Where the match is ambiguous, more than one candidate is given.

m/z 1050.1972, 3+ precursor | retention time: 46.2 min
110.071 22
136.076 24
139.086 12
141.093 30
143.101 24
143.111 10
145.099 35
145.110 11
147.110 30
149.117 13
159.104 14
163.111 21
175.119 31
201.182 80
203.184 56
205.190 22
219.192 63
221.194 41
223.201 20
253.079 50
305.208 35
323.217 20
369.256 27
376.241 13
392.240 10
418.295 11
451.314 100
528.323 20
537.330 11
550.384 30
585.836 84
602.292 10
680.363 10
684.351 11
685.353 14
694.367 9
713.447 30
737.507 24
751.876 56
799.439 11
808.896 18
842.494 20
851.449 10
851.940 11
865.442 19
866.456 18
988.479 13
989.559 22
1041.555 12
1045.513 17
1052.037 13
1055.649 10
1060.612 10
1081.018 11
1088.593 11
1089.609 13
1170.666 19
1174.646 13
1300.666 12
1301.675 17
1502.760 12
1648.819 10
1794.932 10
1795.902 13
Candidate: (+304.21)-K(+304.21)FGNN(+0.98)GC(+57.02)NGGLMDNAFEYVK(+304.21)
Assignment confidence: 99%
PTMs: an iTRAQ 8-plex tag on the N-terminus, an iTRAQ 8-plex tag on K1, deamidation on N5, carbamidomethylation on C7 and an iTRAQ 8-plex tag on K20; Chemical formula: C117[13C]21H214N35[15N]3O41S2; Calculated monoisotopic mass: 3147.5886 Da; Precursor mass error: -6.0 ppm; Matched intensity: 31%; Bond coverage: 11 of 19; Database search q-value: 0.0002; Protein's organism: Penaeus vannamei
Fragment ions: 136.08 = imm. Y | 369.26 = b1 2+ | 451.31 = y1 | 528.32 = b4 2+ | 550.38 = y2 | 585.84 = b5 2+ | 685.35 = b7-H2O 2+ | 694.37 = b7 2+ | 713.45 = y3 | 737.51 = b1 | 842.49 = y4 | 989.56 = y5 | 1055.65 = b4 | 1060.61 = y6 | 1170.67 = b5 | 1174.65 = y7

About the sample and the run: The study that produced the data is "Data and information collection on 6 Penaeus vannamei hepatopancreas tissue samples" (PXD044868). The sample under study is from Penaeus vannamei. The sample: material: hepatopancreas; treatment: white spot syndrome virus infection; time: 12 h post infection. enzyme=trypsin. Note that the instrument was Q Exactive HF.